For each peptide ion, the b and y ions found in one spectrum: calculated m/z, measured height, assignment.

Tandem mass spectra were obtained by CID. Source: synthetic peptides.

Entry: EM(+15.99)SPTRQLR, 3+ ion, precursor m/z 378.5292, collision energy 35
144.605, 1 y2++
175.119, 4 y1
208.634, 1 y3++
277.085, 2 b2
286.685, 7 y4++
288.203, 4 y2
337.209, 12 y5++
359.663, 12 b6++
364.117, 7 b3
385.735, 100 y6++
416.262, 9 y3
423.692, 1 b7++
429.251, 94 y7++
461.170, 2 b4
480.234, 2 b8++
502.769, 4 y8++
562.218, 1 b5
572.363, 1 y4
718.319, 1 b6
846.377, 1 b7
857.495, 1 y7
959.461, 1 b8

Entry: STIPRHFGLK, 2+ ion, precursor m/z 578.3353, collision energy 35
189.087, 5 b2
260.197, 7 y2
278.166, 1 b5++
301.176, 1 y5++
302.171, 3 b3
317.218, 12 y3
379.227, 3 y6++
399.224, 1 b4
420.230, 8 b7++
427.753, 88 y7++
448.741, 42 b8++
464.287, 24 y4
484.295, 27 y8++
505.283, 55 b9++
534.819, 22 y9++
555.325, 39 b5
601.346, 8 y5
692.384, 26 b6
757.447, 5 y6
839.452, 24 b7
854.500, 100 y7
896.474, 22 b8
967.584, 7 y8
1009.558, 50 b9

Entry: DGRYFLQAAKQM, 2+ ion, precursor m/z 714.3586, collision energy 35
278.117, 8 y2
329.157, 2 b3
376.690, 1 b6++
395.218, 1 y7++
406.212, 11 y3
440.719, 2 b7++
476.238, 5 b8++
477.249, 6 y4
492.220, 3 b4
511.756, 2 b9++
548.286, 10 y5
550.284, 1 y9++
575.804, 3 b10++
628.334, 2 y10++
639.833, 76 b11++
656.845, 100 y11++
676.345, 6 y6
752.373, 15 b6
789.429, 5 y7
880.431, 28 b7
936.497, 2 y8
951.468, 26 b8
1022.505, 64 b9
1099.560, 2 y9
1150.600, 62 b10
1255.662, 1 y10
1278.659, 1 b11

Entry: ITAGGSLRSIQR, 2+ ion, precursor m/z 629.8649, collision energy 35
175.119, 1 y1
215.139, 13 b2
286.176, 10 b3
303.178, 16 y2
343.198, 6 b4
386.743, 9 y6++
400.219, 4 b5
416.262, 8 y3
422.238, 4 b9++
430.259, 10 y7++
458.770, 11 y8++
478.780, 13 b10++
487.251, 23 b6
487.281, 23 y9++
503.294, 54 y4
522.799, 42 y10++
573.323, 36 y11++
600.335, 21 b7
659.395, 5 y5
756.436, 30 b8
772.479, 5 y6
843.468, 18 b9
916.532, 3 y8
956.552, 74 b10
973.554, 5 y9
1044.591, 6 y10
1084.611, 100 b11
1145.639, 1 y11

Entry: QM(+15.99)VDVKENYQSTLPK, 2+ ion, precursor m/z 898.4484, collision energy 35
276.101, 4 b2
357.250, 14 y3
375.170, 3 b3
458.297, 7 y4
490.197, 10 b4
540.272, 3 y9++
545.329, 21 y5
562.258, 5 b9++
589.265, 16 b5
604.320, 25 y10++
626.287, 1 b10++
653.854, 100 y11++
669.803, 1 b11++
673.388, 17 y6
711.367, 17 y12++
717.360, 17 b6
720.327, 36 b12++
776.869, 4 b13++
825.396, 6 b14++
834.419, 43 y14++
836.451, 25 y7
846.403, 15 b7
950.494, 27 y8
960.445, 3 b8
1079.537, 44 y9
1123.509, 5 b9
1207.632, 45 y10
1251.567, 4 b10
1306.700, 32 y11
1338.599, 1 b11
1421.727, 13 y12
1439.647, 2 b12
1520.796, 9 y13
1552.731, 24 b13
1649.784, 1 b14
1667.831, 1 y14

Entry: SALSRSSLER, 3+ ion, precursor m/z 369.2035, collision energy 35
159.076, 8 b2
175.119, 1 y1
209.126, 1 y3++
252.642, 1 y4++
258.150, 1 b5++
272.160, 2 b3
296.158, 1 y5++
301.666, 1 b6++
304.162, 1 y2
345.182, 1 b7++
359.193, 1 b4
374.209, 1 y6++
401.725, 1 b8++
417.246, 1 y3
417.725, 12 y7++
474.267, 100 y8++
504.278, 1 y4
509.786, 4 y9++
515.294, 1 b5
591.310, 1 y5
602.326, 1 b6
689.358, 1 b7

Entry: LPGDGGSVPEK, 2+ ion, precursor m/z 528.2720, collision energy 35
211.144, 2 b2
268.166, 1 b3
276.155, 1 y2
280.158, 1 y5++
337.179, 1 y7++
373.208, 13 y3
383.193, 4 b4
423.204, 1 y9++
440.214, 1 b5
471.730, 100 y10++
497.235, 1 b6
559.309, 1 y5
584.267, 1 b7
616.330, 2 y6
673.352, 7 y7
683.336, 5 b8
780.389, 1 b9
788.378, 2 y8
845.400, 17 y9
909.431, 3 b10
942.453, 5 y10

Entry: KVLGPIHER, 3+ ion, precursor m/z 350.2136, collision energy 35
171.131, 1 b3++
175.119, 9 y1
221.114, 20 y3++
228.171, 3 b2
248.168, 1 b5++
277.656, 1 y4++
304.162, 14 y2
326.182, 19 y5++
341.255, 8 b3
354.693, 17 y6++
373.240, 4 b7++
398.276, 9 b4
411.235, 100 y7++
437.761, 8 b8++
441.220, 28 y3
460.769, 89 y8++
495.329, 5 b5
554.305, 2 y4
608.413, 4 b6
651.357, 2 y5
708.379, 7 y6
745.472, 1 b7
821.463, 1 y7

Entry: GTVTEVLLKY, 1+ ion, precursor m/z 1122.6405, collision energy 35
359.193, 1 b4
423.260, 13 y3
488.235, 8 b5
536.344, 29 y4
587.304, 27 b6
635.413, 20 y5
700.388, 84 b7
764.455, 8 y6
813.472, 100 b8
865.503, 12 y7
941.567, 36 b9
964.571, 3 y8
1065.619, 2 y9